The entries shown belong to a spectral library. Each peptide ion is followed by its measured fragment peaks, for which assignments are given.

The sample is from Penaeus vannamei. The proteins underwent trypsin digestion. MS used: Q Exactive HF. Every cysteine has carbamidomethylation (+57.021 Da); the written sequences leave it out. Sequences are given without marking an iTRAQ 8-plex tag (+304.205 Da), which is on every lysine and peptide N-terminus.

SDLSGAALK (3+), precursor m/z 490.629
110.071 5
139.086 7
141.094 10
143.099 9
145.099 12
147.110 9
149.117 8
153.107 8
157.097 5
157.134 10
158.080 6
158.108 7
159.092 8
159.105 4
160.088 5
163.111 4
172.124 4
175.119 14
183.077 5
183.113 4
200.104 4 internal-GAA
201.124 5
201.182 23
203.184 11
205.190 8
219.193 22
221.194 11
223.201 8
229.118 5
240.116 5
241.119 6
257.113 10
282.703 5 y2 2+
305.208 17 intact tag
323.218 4
345.189 16
373.702 16
376.247 6
392.241 7 b1
401.287 9
418.292 5
426.213 4
450.312 7
451.314 100 y1
463.284 4
479.308 4
504.256 33
507.268 38 b2
508.339 18
533.300 5
564.398 27 y2
578.308 10
620.353 11 b3
635.437 12 y3
674.378 9
691.389 4
746.391 8 b5-H2O
751.423 4
764.404 32 b5
807.439 7
834.474 4
835.445 24 b6
836.467 13
906.479 19 b7
Estimated probability: 0.99

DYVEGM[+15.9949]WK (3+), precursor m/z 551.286
102.055 22 immonium E
110.071 73
124.039 16
130.065 14
136.076 30 immonium Y
139.086 7
141.093 13
143.101 17
143.110 9
145.099 28
145.110 8
147.110 14
153.108 10
156.077 95
157.097 8
158.081 10
159.091 62 immonium W
159.104 9
160.087 30
161.111 8
163.111 19
170.060 10
175.119 23
183.149 30
201.182 50
203.183 16
205.064 9
205.191 8
211.144 14
219.193 51
221.194 19
223.200 8
246.127 8
253.076 7
255.145 13
305.209 26
310.688 13 y2-NH3 2+
316.094 7
323.218 14
360.719 7
369.255 7
376.243 19
389.232 9
404.274 7
420.237 68 b1
451.315 100 y1
453.299 10
462.302 11
511.841 13
529.956 13 prec-CH4SO 3+
555.305 18 a2
583.300 78 b2
603.371 11
604.374 14
637.395 45 y2
654.379 12 a3
682.369 35 b3
717.458 8
760.444 10
811.411 15 b4
845.498 8
846.499 23
868.432 30 b5
945.566 8
Estimated probability: 0.90

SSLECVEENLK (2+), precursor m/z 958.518
110.072 15
136.076 18
139.087 14
141.093 34
143.101 25
143.110 17
145.099 41
145.110 14
147.111 26
155.082 9
159.104 10
160.088 16
161.110 11
163.111 27
175.119 26
188.110 12
201.182 100
203.184 29
205.190 10
219.192 65
220.056 8
221.194 18
253.080 16
255.145 29
272.172 12
305.208 33
322.190 11
323.218 22
341.184 9
369.178 13
374.230 21
392.241 26 b1
404.274 21
418.293 42
451.319 43 y1
461.264 10 b2-H2O
468.248 9
479.274 14 b2
592.362 16 b3
678.445 13 y3
721.402 26 b4
736.391 9
772.890 8
807.484 9 y4
842.417 11
843.401 9
852.420 9
853.432 13
881.437 26 b5
886.463 19
921.518 9
922.478 16
923.464 10
939.526 80
940.532 82
950.008 9 prec-NH3 2+
980.504 15 b6
1072.546 11
1109.551 13 b7
1132.580 9
1352.646 11 b9
1426.656 12
1611.810 29
1612.800 32
Estimated probability: 0.99

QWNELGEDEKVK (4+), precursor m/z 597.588
102.055 21 immonium E
108.106 13
110.071 52
130.065 25
136.076 28
139.087 12
141.093 23
143.099 28
145.100 45
145.110 13
147.110 18
153.108 22
156.077 21
157.097 17
158.080 25
159.091 39 immonium W
159.104 17
160.087 32
161.110 13
163.097 16
163.111 25
173.128 31
175.120 47
183.149 17
197.128 15
201.105 22
201.182 82
203.183 22
205.190 15
211.143 14
219.192 85
221.194 29
223.201 17
244.093 13
253.078 33
262.151 14
263.139 100
288.203 32
305.209 49 intact tag
311.171 15
323.218 33
388.285 14
405.274 13 a1
431.720 24
433.268 91 b1
434.261 18
451.315 89 y1
480.801 22
538.351 27
547.354 14
548.366 20
550.384 25 y2
581.342 14
592.812 14
613.879 18 y5 2+
619.348 14 b2
706.912 50 y7 2+
733.392 21 b3
753.377 15
763.452 15 y8 2+
792.490 14
842.509 23
862.434 32 b4
932.442 17
Estimated probability: 0.99